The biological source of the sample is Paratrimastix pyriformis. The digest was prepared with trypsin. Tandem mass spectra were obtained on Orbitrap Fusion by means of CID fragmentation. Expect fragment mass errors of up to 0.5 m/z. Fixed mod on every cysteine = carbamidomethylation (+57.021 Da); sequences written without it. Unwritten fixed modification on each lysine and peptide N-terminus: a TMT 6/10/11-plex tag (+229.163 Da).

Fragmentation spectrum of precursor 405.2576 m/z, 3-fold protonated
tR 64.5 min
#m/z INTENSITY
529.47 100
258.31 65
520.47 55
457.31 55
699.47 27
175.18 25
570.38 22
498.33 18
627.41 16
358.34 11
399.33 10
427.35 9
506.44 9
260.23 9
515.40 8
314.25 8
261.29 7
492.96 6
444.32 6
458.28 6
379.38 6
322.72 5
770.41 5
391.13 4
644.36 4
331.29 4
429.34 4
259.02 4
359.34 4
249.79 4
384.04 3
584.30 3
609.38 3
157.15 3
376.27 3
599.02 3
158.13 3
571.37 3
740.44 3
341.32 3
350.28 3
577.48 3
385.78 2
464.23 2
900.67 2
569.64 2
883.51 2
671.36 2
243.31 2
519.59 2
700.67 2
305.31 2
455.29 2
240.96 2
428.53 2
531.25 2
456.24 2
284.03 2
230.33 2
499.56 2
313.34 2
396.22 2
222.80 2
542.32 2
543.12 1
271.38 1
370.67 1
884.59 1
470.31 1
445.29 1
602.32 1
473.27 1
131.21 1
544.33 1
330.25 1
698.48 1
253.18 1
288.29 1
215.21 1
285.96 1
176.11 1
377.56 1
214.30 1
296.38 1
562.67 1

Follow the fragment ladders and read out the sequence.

The 3+ precursor at m/z 405.2576 corresponds to a neutral mass of 1212.751 Da.

y series (read from the C-terminus; start 19.018, water plus a proton):
y1 175.18: +156.16 = R
y2 331.29: +156.11 = R
y3 444.32: +113.03 = L/I
y4 515.40: +71.08 = A
y5 644.36: +128.96 = E
Interval from the last y ion to the full peptide (MH+): 569.40 = residues not identified by this step

Stepping through the b ions from the N-terminus, beginning from a proton (1.007):
b 358.34: +357.33 = maybe Q, or A + G, after taking off the terminal +229.16; order not shown
b 457.31: +98.97 = V
b 570.38: +113.07 = L/I
b 699.47: +129.09 = E
b 770.41: +70.94 = A
b 883.51: +113.10 = L/I
From the last b ion up to MH+ less water: 312.24 = perhaps R + R

The steps fix [gap 357.33]VLEALRR, where a mass stands for residues that they leave open. Each L may be isoleucine.

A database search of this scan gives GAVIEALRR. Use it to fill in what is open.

(+229.16)-GA accounts for the 357.33 gap (calc. 357.222).
Calculated mass 1212.751 Da; observed 1212.751 Da.

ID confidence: 99%
Marked peaks: 175.18 y1 | 331.29 y2 | 444.32 y3 | 515.40 y4 | 258.31 y4^2 | 644.36 y5 | 322.72 y5^2 | 379.38 y6^2 | 464.23 y8^2 | 358.34 b2 | 457.31 b3 | 570.38 b4 | 699.47 b5 | 350.28 b5^2 | 770.41 b6 | 385.78 b6^2 | 883.51 b7 | 520.47 b8^2 | 157.15 y1-18 | 427.35 y3-17 | 498.33 y4-17 | 627.41 y5-17 | 740.44 y6-17 | 429.34 a3 | 399.33 prec-18^3 | 428.53 y3-17 isotope | 445.29 y3 isotope | 458.28 b3 isotope | 571.37 b4 isotope | 700.67 b5 isotope | 884.59 b7 isotope